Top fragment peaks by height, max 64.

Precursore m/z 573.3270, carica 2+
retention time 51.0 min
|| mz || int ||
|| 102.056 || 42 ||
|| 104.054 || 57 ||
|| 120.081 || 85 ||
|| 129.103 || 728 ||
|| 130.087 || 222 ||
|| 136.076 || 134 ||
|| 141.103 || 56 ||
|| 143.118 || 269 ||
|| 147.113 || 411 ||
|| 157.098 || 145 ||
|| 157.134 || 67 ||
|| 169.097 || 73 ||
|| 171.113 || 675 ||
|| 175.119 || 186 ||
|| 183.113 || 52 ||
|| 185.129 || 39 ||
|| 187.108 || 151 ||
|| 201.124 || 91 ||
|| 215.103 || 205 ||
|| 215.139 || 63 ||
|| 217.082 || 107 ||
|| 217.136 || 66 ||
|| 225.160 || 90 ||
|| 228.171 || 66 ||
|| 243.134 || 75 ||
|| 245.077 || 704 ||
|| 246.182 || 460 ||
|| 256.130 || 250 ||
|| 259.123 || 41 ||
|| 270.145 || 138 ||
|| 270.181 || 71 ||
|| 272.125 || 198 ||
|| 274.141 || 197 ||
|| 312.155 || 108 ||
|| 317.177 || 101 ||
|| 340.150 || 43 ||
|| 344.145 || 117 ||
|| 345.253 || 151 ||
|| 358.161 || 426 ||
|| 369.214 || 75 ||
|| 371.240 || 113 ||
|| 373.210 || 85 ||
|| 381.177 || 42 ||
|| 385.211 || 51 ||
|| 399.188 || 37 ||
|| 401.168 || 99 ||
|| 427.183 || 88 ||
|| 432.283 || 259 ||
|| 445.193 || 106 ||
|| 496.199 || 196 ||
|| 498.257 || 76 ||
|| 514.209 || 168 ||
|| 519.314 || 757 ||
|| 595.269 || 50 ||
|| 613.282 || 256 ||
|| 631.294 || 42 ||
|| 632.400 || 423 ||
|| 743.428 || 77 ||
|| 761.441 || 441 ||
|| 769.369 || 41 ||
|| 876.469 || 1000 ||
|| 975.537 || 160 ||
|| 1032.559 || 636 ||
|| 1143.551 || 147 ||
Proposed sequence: LGVDEISSVVK
Est. probability: 99%
Could also be: -
Modified residues: none
Calculated mass: 1144.6340 Da
Explained intensity: 80%
Backbone bonds with an ion: 10 of 10
Observed mass: 1144.639 Da
Peaks accounted for:
- 876.469: y8
- 519.314: y5
- 129.103: y1-18
- 245.077: DE internal
- 171.113: b2
- 1032.559: y10
- 246.182: y2
- 761.441: y7
- 358.161: DEI internal
- 632.400: y6
- 147.113: y1
- 143.118: a2
- 432.283: y4
- 256.130: SSV-18 internal
- 130.087: y1-17
- 215.103: VD internal
- 272.125: GVD internal
- 274.141: SSV internal
- 975.537: y9
- 345.253: y3
- 187.108: SV internal
- 157.098: GV internal
- 344.145: VDE internal
- 217.082: DE-28 internal
- 445.193: DEIS internal
- 401.168: GVDE internal
- 201.124: IS internal
- 373.210: SSVV internal
- 743.428: y7-18
- 243.134: EI internal
- 169.097: SV-18 internal
- 270.181: b3
- 228.171: y2-18
- 215.139: EI-28 internal
- 183.113: IS-18 internal
- 385.211: b4
- 340.150: DEI-18 internal
- 102.056: imm(E)

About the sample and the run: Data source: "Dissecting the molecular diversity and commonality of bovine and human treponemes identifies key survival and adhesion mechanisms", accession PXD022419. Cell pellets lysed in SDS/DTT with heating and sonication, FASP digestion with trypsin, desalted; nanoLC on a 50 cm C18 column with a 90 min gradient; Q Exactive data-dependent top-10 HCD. Experimental condition: organism: Treponema sp. T19; material: cell pellet. Digested with trypsin. The experiment used Q Exactive as its mass spectrometer.